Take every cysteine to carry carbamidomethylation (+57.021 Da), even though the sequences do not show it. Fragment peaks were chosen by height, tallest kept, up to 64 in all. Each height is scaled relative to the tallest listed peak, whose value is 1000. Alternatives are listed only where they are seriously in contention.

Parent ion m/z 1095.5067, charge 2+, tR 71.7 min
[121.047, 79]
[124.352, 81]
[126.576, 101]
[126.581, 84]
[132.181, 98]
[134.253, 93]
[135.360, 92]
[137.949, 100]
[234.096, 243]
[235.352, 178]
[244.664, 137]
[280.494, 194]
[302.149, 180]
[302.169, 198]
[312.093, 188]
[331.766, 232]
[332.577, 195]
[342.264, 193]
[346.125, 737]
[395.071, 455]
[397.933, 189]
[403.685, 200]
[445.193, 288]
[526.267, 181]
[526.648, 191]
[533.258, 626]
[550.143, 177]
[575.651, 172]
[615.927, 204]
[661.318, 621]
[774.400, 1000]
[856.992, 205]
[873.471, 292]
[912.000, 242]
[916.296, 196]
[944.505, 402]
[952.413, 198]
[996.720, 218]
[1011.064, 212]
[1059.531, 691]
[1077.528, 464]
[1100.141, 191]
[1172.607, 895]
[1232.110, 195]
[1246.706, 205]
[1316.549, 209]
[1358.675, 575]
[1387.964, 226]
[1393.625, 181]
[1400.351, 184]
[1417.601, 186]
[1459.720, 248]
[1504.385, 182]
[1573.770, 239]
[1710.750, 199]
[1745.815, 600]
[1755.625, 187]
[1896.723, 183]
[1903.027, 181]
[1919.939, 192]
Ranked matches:
  SEEVGDNTGELDAVIQGEEAK | 99%
Modified residues: none
Elemental formula: C89H144N24O40
Calculated monoisotopic mass: 2188.9972 Da
Share of listed intensity explained: 45%
Backbone bonds with an ion: 12 of 20
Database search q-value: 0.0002
Protein: Beta sliding clamp (dnaN, A0A916KMT6)
Species: Dehalococcoides mccartyi
Residues the ladder does not order: S1-E3, G5-D6, G9-E10, G17-K21
Fragment ions:
| m/z | ion |
|---|---|
| 533.26 | y5 |
| 661.32 | y6 |
| 774.40 | y7 |
| 873.47 | y8 |
| 944.51 | y9 |
| 1059.53 | y10 |
| 1172.61 | y11 |
| 1358.68 | y13 |
| 1459.72 | y14 |
| 1573.77 | y15 |
| 1745.82 | y17 |
| 346.13 | b3 |
| 445.19 | b4 |

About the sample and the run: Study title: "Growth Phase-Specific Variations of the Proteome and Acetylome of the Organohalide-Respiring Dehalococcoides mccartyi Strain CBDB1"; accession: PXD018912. In terms of species, the sample is from Dehalococcoides mccartyi CBDB1. Recorded for this sample: strain: CBDB1; material: cells; medium: carbonate-buffered synthetic medium with acetate, hydrogen and 1,2,3-trichlorobenzene. Protease used: trypsin.